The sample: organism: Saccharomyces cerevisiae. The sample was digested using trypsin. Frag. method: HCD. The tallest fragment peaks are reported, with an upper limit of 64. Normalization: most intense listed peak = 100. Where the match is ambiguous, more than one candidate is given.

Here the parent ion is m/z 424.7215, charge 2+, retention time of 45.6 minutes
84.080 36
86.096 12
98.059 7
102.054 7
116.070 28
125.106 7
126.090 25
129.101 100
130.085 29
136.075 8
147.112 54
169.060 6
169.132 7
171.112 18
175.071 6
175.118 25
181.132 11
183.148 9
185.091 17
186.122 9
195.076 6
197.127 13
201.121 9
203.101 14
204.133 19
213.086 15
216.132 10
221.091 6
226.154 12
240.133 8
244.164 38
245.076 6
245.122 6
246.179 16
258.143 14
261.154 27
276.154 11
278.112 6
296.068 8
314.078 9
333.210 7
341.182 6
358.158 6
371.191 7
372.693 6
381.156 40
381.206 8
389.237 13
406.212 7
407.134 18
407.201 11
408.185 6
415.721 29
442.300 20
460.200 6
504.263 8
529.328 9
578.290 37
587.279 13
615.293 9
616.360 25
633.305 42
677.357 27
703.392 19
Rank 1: no reliable match
Neutral mass: 847.428 Da